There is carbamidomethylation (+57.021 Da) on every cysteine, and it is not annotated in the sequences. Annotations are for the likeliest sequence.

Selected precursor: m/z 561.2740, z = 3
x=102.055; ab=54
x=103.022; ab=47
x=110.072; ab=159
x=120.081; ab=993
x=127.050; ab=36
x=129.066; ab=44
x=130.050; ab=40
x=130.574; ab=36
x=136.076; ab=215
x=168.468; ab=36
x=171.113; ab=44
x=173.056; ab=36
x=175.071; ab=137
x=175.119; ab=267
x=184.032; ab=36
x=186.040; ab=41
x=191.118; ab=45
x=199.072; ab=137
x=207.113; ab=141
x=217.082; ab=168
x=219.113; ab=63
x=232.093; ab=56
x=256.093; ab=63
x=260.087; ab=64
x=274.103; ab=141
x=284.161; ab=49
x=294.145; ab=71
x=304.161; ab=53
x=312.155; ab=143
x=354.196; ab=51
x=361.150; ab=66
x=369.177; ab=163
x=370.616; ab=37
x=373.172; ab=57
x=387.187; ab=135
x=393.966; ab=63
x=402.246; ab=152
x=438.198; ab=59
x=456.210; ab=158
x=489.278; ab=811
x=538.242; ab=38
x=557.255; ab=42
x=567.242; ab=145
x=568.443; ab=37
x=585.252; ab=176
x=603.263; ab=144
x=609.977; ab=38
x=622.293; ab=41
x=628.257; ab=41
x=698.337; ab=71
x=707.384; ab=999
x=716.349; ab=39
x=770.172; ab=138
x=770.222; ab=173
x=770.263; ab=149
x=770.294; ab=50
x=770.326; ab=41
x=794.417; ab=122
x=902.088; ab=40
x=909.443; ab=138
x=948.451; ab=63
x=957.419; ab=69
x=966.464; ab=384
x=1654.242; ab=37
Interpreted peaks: 175.119 y1 | 402.246 y3 | 489.278 y4 | 707.384 y6 | 354.196 y6++ | 794.417 y7 | 909.443 y8 | 966.464 y9 | 217.082 b2 | 387.187 b4 | 603.263 b6 | 716.349 b7 | 948.451 y9-H2O | 199.072 b2-H2O | 312.155 b3-H2O | 369.177 b4-H2O | 456.210 b5-H2O | 585.252 b6-H2O | 698.337 b7-H2O | 957.419 b10-H2O | 102.055 a1 | 171.113 internal IG | 173.056 internal GN[+0.9840] | 191.118 internal FA-CO | 219.113 internal FA | 256.093 internal GSE-H2O | 260.087 internal GN[+0.9840]S | 274.103 internal GSE | 373.172 internal LGN[+0.9840]S | 120.081 F immonium
Best candidate: ESIGSELGN[+0.9840]SFASNIR, probability 99%
Mods: deamidation on N9
Chemical formula: C70H112N20O28
Theoretical neutral mass: 1680.7955 Da
Error: +2.8 ppm
Intensity explained: 71%
Cleavages seen: 10 of 15
Source protein: Zinc finger MYM-type protein 4 (ZMYM4, Q5VZL5)
Location: 233-248
Species: Homo sapiens
Order not fixed by the main ion series: E1-S2, I3-G4, S5-E6, F11-A12, N14-I15

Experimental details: The specimen is from Homo sapiens. Sample conditions: strain: U2OS; material: cells; extract: SUMO-modified peptides enriched; method: Q Exactive HF, fractionated; fraction: fraction 2. Proteins were proteolysed with trypsin. The fragments were produced by HCD.